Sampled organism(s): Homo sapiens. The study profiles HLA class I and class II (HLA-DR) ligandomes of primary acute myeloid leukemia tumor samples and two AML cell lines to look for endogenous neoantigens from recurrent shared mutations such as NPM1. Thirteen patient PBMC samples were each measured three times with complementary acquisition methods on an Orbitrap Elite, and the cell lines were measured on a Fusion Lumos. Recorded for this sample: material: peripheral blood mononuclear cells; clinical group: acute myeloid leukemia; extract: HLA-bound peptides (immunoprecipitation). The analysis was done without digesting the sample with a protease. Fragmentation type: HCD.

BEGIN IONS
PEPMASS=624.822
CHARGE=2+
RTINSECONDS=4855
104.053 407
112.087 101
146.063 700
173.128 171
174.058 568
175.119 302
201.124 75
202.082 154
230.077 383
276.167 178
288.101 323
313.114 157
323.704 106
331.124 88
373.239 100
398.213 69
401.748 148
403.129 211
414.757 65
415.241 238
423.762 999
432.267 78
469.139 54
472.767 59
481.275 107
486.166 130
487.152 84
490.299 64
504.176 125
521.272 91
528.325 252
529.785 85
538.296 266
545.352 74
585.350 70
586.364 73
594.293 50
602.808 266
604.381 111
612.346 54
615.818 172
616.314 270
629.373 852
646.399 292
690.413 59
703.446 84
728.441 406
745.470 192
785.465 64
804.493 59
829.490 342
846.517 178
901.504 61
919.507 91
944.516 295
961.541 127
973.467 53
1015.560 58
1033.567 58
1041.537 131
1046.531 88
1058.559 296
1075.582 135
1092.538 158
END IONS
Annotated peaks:
mz,ion
175.119,y1+ +R
276.167,y2+ +T
432.267,y3+ +R
545.352,y4+ +I
646.399,y5+ +T
323.704,y5++
745.470,y6+ +V
373.239,y6++
846.517,y7+ +T
423.762,y7++
961.541,y8+ +D
481.275,y8++
1075.582,y9+ +N
538.296,y9++
174.058,b1+ +[Acetyl]-M
288.101,b2+ +N
403.129,b3+ +D
504.176,b4+ +T
415.241,y3-NH3+
528.325,y4-NH3+
629.373,y5-NH3+
728.441,y6-NH3+
829.490,y7-NH3+
414.757,y7-H2O++
944.516,y8-NH3+
472.767,y8-NH3++
1058.559,y9-NH3+
529.785,y9-NH3++
486.166,b4-H2O+
487.152,b4-NH3+
146.063,a1+
615.818,precursor-H2O++
616.314,precursor-NH3++
173.128,TV-CO internal
201.124,TV internal
202.082,ND-CO internal
230.077,ND internal
313.114,NDT-H2O internal
331.124,NDT internal
104.053,immonium M
112.087,immonium R-NH3
Ranked matches: {"[Acetyl]-MNDTVTIRTR": "99%"}
Modifications: acetylation on the N-terminus
Calculated mass: 1247.6292 Da
Intensity explained: 83%
Backbone bonds with an ion: 9 of 9
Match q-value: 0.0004
Source protein: Small ribosomal subunit protein eS24 (RPS24, P62847)
Location: 1-10
Residues whose order the peaks leave open: none